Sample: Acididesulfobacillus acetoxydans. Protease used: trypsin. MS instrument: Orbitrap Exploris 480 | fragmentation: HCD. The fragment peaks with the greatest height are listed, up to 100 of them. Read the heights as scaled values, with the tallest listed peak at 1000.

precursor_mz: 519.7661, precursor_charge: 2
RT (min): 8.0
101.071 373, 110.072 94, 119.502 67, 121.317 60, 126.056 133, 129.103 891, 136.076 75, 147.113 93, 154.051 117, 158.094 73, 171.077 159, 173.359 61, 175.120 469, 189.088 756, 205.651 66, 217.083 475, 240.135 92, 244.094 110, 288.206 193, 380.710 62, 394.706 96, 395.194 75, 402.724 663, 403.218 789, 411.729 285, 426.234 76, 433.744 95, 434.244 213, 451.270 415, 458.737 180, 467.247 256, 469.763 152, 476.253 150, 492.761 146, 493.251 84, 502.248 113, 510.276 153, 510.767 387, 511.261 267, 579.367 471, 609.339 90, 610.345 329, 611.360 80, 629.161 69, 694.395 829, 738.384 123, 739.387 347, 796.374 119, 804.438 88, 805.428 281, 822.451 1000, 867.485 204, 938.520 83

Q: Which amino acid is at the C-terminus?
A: It is arginine (R).

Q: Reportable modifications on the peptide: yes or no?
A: No.

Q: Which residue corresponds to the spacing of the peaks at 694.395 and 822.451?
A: The separation is 128.056, consistent with glutamine (Q) at residue mass 128.059.

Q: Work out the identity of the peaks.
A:
175.120,y1
288.206,y2
451.270,y3
579.367,y4
694.395,y5
822.451,y6
411.729,y6++
476.253,y7++
217.083,b2
158.094,y1-NH3
434.244,y3-NH3
804.438,y6-H2O
805.428,y6-NH3
402.724,y6-H2O++
403.218,y6-NH3++
467.247,y7-H2O++
189.088,a2
510.767,precursor-H2O++
511.261,precursor-NH3++
244.094,QD internal
101.071,imm Q
136.076,imm Y

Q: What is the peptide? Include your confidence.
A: SEQDKYLR, high, 99%

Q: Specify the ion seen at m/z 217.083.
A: Peak m/z 217.083 -> b2: the first 2 residues (SE), charge 1+.

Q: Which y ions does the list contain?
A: y1, y2, y3, y4, y5, y6 and y7.